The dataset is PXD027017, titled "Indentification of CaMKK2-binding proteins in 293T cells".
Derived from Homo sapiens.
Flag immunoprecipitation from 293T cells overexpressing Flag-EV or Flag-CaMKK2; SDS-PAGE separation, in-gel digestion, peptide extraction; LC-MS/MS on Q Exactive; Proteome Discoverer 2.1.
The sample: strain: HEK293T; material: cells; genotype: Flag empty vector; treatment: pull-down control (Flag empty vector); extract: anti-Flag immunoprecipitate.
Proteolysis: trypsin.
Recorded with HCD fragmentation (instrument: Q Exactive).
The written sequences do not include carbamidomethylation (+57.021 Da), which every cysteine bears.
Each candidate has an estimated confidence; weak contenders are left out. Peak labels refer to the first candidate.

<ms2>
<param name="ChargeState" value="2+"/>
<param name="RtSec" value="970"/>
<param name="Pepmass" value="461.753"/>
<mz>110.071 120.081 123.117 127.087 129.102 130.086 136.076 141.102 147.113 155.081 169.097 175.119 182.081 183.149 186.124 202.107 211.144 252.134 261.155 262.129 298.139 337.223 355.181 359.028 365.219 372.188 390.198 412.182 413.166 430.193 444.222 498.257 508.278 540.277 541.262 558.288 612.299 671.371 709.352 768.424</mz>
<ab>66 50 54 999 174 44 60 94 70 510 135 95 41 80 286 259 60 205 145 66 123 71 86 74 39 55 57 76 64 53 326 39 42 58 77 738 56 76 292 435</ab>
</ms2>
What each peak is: 147.11 [y1 +K], 261.16 [y2 +N], 390.20 [y3 +E], 558.29 [y5 +PA], 671.37 [y6 +L], 768.42 [y7 +P], 155.08 [b2 +GP], 252.13 [b3 +P], 365.22 [b4 +L], 129.10 [y1-H2O], 130.09 [y1-NH3], 372.19 [y3-H2O], 540.28 [y5-H2O], 541.26 [y5-NH3], 127.09 [a2], 337.22 [a4], 141.10 [int. PA-CO], 169.10 [int. PA], 183.15 [int. PL-CO], 211.14 [int. PL], 298.14 [int. PAE], 412.18 [int. PAEN], 508.28 [int. PLPAE]
Peptide call: GPPLPAENK
Match confidence: confident, 99%
Other contenders: n/a
Elemental formula: C41H67N11O13; Theoretical neutral mass: 921.4920 Da; Bond coverage: 6 of 8; From protein: Centrosomal protein of 41 kDa (CEP41, Q9BYV8); Position in protein: 291-299; Protein's organism: Homo sapiens